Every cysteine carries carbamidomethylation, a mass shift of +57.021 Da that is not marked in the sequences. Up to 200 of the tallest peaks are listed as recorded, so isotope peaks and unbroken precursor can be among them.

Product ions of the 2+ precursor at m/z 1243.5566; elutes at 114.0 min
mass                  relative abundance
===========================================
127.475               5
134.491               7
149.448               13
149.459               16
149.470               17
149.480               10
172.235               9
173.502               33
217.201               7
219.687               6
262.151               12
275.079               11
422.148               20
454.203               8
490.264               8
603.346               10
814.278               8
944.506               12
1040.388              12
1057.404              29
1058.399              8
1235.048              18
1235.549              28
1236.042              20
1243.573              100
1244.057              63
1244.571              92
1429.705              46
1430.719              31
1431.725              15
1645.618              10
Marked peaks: 262.151 -> y2, 490.264 -> y4, 603.346 -> y5, 944.506 -> y8, 1429.705 -> y12, 275.079 -> b2, 422.148 -> b3, 814.278 -> b6, 1057.404 -> b8, 1040.388 -> b8-NH3, 1235.048 -> precursor-NH3++, 1058.399 -> b8 13C, 1235.549 -> precursor-NH3++ 13C, 1236.042 -> precursor-NH3++ 13C2, 1430.719 -> y12 13C, 1431.725 -> y12 13C2
Rank 1: CNFYDNKDPECVNNLLEVSR [probable, 90%]
Formula: C104H160N30O37S2 | Calculated monoisotopic mass: 2485.1002 Da | Order not shown by the fragments: C1-N2, Y4-N6, K7-D8, P9-V12, N13-L15, E17-V18, S19-R20

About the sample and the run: Sample species: Mus musculus. Protein cleavage by trypsin. Fragmentation was carried out by HCD, with Orbitrap Fusion Lumos as the instrument.